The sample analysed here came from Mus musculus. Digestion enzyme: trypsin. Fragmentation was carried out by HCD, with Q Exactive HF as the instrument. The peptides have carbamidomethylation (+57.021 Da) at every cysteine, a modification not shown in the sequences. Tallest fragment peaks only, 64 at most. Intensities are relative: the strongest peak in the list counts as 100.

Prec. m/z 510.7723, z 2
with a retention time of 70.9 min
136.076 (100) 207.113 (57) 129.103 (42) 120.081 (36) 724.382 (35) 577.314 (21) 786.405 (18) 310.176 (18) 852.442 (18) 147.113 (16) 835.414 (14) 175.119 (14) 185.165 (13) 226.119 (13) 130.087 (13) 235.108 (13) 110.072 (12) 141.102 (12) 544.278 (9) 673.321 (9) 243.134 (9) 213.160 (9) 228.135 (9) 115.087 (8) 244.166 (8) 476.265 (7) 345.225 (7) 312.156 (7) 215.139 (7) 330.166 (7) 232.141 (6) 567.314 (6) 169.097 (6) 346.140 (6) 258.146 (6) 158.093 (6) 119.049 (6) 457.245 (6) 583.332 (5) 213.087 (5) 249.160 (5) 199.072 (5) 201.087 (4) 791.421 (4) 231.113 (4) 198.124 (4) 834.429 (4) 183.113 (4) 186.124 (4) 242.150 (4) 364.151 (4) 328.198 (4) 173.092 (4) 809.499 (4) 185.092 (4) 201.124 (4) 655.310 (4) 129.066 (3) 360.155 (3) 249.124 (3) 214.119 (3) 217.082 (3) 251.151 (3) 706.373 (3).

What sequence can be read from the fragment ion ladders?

The 2+ precursor at m/z 510.7723 corresponds to a neutral mass of 1019.530 Da.

y-ion series, C-terminus onward, starting at 19.018 (water plus a proton):
y1 175.119: +156.101 = R
y2 232.141: +57.022 = G
y3 345.225: +113.084 = L/I
y4 476.265: +131.040 = M
y5 577.314: +101.049 = T
y6 724.382: +147.068 = F
y7 852.442: +128.060 = Q
MH+ - last y ion: 168.10 = a gap consistent with A + P

Sequence with mass gaps: {168.10}QFTMLGR. Leu and Ile weigh the same, so both are written L.

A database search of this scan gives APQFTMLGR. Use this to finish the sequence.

AP weighs 168.090, for the gap of 168.10.
Its calculated mass is 1019.522 Da, and the precursor gives 1019.530.

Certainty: near certain
Fragment annotation: y1 = 175.119, y2 = 232.141, y3 = 345.225, y4 = 476.265, y5 = 577.314, y6 = 724.382, y7 = 852.442, b2 = 169.097, y1-NH3 = 158.093, y3-NH3 = 328.198, y6-H2O = 706.373, y7-H2O = 834.429, y7-NH3 = 835.414, a2 = 141.102, Imm-F = 120.081
Further peaks fit a co-eluting peptide: AYLESFYK (2+), giving y1 = 147.113, b2 = 235.108, y2 = 310.176, y3 = 457.245, y4 = 544.278, y5 = 673.321, y6 = 786.405